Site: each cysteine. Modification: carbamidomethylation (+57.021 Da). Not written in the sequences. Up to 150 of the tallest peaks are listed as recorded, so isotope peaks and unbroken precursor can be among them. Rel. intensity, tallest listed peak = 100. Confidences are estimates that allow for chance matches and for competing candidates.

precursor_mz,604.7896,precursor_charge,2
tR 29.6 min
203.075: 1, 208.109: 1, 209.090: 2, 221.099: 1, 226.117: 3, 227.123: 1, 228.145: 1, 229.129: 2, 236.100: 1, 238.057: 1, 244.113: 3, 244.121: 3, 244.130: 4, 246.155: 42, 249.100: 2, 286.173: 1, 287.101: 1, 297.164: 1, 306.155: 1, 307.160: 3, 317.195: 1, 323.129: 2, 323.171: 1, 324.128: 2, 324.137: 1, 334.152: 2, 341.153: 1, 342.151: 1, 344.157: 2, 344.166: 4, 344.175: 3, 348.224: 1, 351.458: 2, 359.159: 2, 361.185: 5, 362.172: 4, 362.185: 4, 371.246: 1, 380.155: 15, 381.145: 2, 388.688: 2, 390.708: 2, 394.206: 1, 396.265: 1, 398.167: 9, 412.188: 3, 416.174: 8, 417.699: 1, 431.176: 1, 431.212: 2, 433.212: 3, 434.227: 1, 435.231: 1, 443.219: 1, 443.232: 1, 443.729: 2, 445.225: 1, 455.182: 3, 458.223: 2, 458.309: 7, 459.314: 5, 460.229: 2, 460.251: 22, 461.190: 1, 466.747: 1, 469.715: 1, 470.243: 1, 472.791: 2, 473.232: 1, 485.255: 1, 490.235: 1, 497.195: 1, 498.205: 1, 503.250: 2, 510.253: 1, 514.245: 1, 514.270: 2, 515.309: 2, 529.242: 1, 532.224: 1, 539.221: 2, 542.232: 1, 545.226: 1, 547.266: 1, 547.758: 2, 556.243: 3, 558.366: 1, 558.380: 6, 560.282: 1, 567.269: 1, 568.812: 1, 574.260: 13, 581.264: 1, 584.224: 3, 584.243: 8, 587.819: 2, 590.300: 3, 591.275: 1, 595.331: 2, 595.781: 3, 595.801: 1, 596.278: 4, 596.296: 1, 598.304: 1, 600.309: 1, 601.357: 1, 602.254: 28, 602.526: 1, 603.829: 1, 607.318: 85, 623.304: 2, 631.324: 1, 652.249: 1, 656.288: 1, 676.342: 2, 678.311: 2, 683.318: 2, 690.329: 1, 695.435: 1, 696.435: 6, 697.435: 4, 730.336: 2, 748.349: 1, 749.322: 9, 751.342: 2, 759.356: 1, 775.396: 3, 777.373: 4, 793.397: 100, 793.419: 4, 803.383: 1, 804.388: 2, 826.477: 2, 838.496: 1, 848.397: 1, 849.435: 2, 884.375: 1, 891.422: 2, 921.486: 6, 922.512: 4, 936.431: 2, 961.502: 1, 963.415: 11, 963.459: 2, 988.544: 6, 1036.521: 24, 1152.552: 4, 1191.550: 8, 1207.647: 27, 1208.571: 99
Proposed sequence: GDDKWFVDAR
ID confidence: confident
PTMs: none
Precursor mass error: +2.0 ppm
Matched intensity: 65%
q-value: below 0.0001
Protein: Endonuclease (CCNA_00579, A0A0H3C426)
Order not shown by the fragments: G1-D2, A9-R10
Explained peaks: y(2) at 246.16, y(3) at 361.19, y(4) at 460.25, y(5) at 607.32, y(6) at 793.40, y(7) at 921.49, y(8) at 1036.52, b(4) at 416.17, b(5) at 602.25, b(6) at 749.32, b(7) at 848.40, b(8) at 963.42, y(2)-H2O at 228.15, y(2)-NH3 at 229.13, y(3)-NH3 at 344.16, y(4)-NH3 at 443.22, y(5)-NH3 at 590.30, y(6)-H2O at 775.40, y(6)-NH3^2 at 388.69, y(8)-NH3^2 at 510.25, y(9)-H2O^2 at 567.27, b(4)-H2O at 398.17, b(5)-H2O at 584.24, a(5) at 574.26, precursor-H2O^2 at 595.78, precursor-NH3^2 at 596.28, precursor at 1208.57, int. DK at 244.13, int. WF at 334.15, int. FVD at 362.17

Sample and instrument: The origin of the sample is Caulobacter vibrioides NA1000. Protein cleavage by trypsin. The instrument used was timsTOF Pro.